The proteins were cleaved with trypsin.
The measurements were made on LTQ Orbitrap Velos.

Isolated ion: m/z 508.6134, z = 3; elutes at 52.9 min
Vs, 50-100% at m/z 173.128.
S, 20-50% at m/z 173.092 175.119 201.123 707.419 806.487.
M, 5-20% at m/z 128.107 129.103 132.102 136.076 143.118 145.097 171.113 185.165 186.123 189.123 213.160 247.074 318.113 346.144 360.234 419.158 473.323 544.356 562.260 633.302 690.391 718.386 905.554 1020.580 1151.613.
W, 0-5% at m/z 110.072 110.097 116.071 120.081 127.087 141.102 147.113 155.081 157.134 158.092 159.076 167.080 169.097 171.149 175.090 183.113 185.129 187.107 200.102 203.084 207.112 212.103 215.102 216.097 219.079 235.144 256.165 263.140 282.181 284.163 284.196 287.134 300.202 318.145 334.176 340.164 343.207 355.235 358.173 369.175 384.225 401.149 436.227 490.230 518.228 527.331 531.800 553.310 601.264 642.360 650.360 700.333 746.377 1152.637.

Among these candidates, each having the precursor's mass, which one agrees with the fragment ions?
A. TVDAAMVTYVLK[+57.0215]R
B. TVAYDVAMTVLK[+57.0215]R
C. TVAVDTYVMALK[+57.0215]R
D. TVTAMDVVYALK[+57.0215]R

Option D: TVTAMDVVYALK[+57.0215]R.

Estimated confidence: 0.90
Labelled peaks:
mz,ion
173.128,a_2
707.419,y_5
806.487,y_6
175.119,y_1
201.123,b_2
173.092,int. TA
145.097,int. TA-CO
544.356,y_4
136.076,imm(Y)
247.074,int. MD
1020.580,y_8
318.113,int. AMD
346.144,int. MDV
419.158,int. TAMD
905.554,y_7
473.323,y_3
1151.613,y_9
360.234,y_2
690.391,y_5-NH3
215.102,int. DV
175.090,int. AM-CO
203.084,int. AM
187.107,int. DV-CO
343.207,y_2-NH3
185.129,int. AL
527.331,y_4-NH3
284.163,b_3-H2O
334.176,int. VYA
601.264,b_6-H2O
157.134,int. AL-CO
158.092,y_1-NH3
263.140,int. VY
700.333,b_7-H2O
183.113,b_2-H2O
219.079,int. MD-CO
235.144,int. VY-CO
155.081,int. TA-H2O